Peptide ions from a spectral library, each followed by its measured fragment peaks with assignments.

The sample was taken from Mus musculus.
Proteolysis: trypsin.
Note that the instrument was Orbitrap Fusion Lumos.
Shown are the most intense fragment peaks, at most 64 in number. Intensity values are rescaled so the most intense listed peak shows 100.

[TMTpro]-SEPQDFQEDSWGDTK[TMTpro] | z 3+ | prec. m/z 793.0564
	101.071  10 Imm-Q
	115.087  6
	120.081  55 Imm-F
	159.092  60 Imm-W
	165.103  5
	170.061  4
	187.088  3
	211.087  3
	226.120  9 int PQ
	230.171  14
	235.109  12 int DF-CO
	241.084  5
	246.124  6 int SW-CO
	258.110  6 int QE
	263.104  5 int DF
	274.119  3 int SW
	276.134  9 int FQ
	296.091  3
	305.217  9 tag ion
	314.101  4
	318.187  3
	324.123  7
	341.147  29 int PQD
	355.128  4
	356.112  3
	373.141  5
	373.705  3
	388.293  3
	392.248  18 b1
	422.214  3
	431.217  9
	442.162  3
	451.321  30 y1
	493.297  12 a2
	503.277  6 b2-H2O
	504.754  4
	520.290  5
	521.291  100 b2
	534.364  3 y2-H2O
	551.367  3
	552.369  40 y2
	616.273  3 int PQDFQ
	618.347  6 b3
	633.300  3
	649.386  3 y3-H2O
	667.396  19 y3
	706.407  7 y4-H2O
	718.406  8 a4
	723.414  4
	724.418  74 y4
	746.403  28 b4
	843.415  4 b5-H2O
	844.407  5 b5-NH3
	860.416  3
	861.431  79 b5
	910.499  12 y5
	980.518  6
	997.532  6 y6
	1008.499  22 b6
	1112.549  3 y7
	1136.563  7 b7
	1265.610  4 b8
	1380.646  4
	1449.668  4
Probability correct: 0.99